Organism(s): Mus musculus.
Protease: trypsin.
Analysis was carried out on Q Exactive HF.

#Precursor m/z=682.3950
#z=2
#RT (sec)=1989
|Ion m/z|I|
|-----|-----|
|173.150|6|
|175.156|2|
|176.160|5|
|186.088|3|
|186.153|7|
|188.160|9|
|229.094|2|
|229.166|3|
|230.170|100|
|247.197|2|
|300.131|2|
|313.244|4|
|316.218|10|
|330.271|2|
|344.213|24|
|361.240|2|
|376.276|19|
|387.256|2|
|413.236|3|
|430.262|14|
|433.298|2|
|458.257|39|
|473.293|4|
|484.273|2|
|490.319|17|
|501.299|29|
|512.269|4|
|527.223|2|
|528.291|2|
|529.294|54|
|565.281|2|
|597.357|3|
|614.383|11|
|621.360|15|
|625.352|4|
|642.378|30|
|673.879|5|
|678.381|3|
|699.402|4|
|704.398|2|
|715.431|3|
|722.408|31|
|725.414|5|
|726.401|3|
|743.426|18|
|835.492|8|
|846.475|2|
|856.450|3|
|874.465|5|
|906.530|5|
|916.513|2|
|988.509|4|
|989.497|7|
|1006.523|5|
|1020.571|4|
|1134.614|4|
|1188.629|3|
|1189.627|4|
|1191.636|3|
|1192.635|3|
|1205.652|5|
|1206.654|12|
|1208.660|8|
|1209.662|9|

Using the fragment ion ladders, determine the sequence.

Precursor neutral mass is 1362.775 Da (m/z 682.3950, charge state 2+).

y-ion ladder, read starting at the C-terminus, from H2O plus a proton (19.018):
y1 376.276: +357.258 = K(+229.16)
y2 490.319: +114.043 = N
y3 621.360: +131.041 = M
y4 722.408: +101.048 = T
y5 835.492: +113.084 = L/I
y6 906.530: +71.038 = A
y7 1020.571: +114.041 = N
Beyond the last y ion, up to the whole peptide (MH+): 343.21 = N with the terminal +229.16

b series, N-terminal end first, starting from the mass of a proton (1.007):
b1 344.213: +343.206 = N with the terminal +229.16
b2 458.257: +114.044 = N
b3 529.294: +71.037 = A
b4 642.378: +113.084 = L/I
b5 743.426: +101.048 = T
b6 874.465: +131.039 = M
b7 988.509: +114.044 = N
Spacing between the final b ion and MH+ minus water: 357.26 = K(+229.16)

We match the spectrum to [+229.1629]-NNAITMNK[+229.1629], calculated mass 1362.770 Da. The steps do not tell L from I, so the letters chosen there are not shown by the ladders.

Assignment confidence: high, 99%
Peak annotations:
  186.088 internal NA
  230.170 whole tag
  316.218 a1
  344.213 b1
  376.276 y1
  430.262 a2
  458.257 b2
  473.293 y2-NH3
  490.319 y2
  501.299 a3
  512.269 b3-NH3
  529.294 b3
  614.383 a4
  621.360 y3
  625.352 b4-NH3
  642.378 b4
  673.879 prec-NH3^2+
  704.398 y4-H2O
  715.431 a5
  722.408 y4
  725.414 b5-H2O
  726.401 b5-NH3
  743.426 b5
  835.492 y5
  846.475 a6
  856.450 b6-H2O
  874.465 b6
  906.530 y6
  988.509 b7
  1020.571 y7